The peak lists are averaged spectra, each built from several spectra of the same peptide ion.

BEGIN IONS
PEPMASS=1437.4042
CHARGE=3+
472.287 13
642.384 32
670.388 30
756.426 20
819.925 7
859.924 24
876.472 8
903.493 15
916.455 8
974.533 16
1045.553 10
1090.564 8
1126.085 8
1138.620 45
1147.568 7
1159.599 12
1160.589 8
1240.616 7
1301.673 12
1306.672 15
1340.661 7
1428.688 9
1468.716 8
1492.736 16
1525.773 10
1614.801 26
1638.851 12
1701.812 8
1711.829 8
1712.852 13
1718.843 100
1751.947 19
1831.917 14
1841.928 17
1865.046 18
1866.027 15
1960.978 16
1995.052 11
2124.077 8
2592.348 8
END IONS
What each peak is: y(6) = 642.384, y(7) = 756.426, y(8) = 903.493, y(9) = 974.533, y(10) = 1045.553, y(11) = 1159.599, y(12) = 1306.672, y(14) = 1492.736, y(16) = 1718.843, y(16)²⁺ = 859.924, y(17) = 1831.917, y(17)²⁺ = 916.455, y(18) = 1960.978, b(15) = 1525.773, b(16) = 1638.851, b(16)²⁺ = 819.925, b(17) = 1751.947, b(17)²⁺ = 876.472, b(18) = 1865.046, b(21)²⁺ = 1090.564, b(22)²⁺ = 1126.085, b(25) = 2592.348, y(16)-NH3 = 1701.812, y(11) 13C = 1160.589, b(18) 13C = 1866.027
Likeliest peptide: VSILGGGLAGWQRDDLLLEEGAVELPEGEFNAAFNPEAVVK
Reliability: 0.90
Modifications: none
Molecular formula: C194H301N49O62
Calculated mass: 4309.1907 Da
Share of listed intensity explained: 66%
Bonds covered: 17 of 40
From protein: 3-mercaptopyruvate sulfurtransferase (sseA, P31142)
Position in protein: 116-156
Taxon: Escherichia coli

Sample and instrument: The biological source of the sample is Escherichia coli. Fragmentation method: HCD.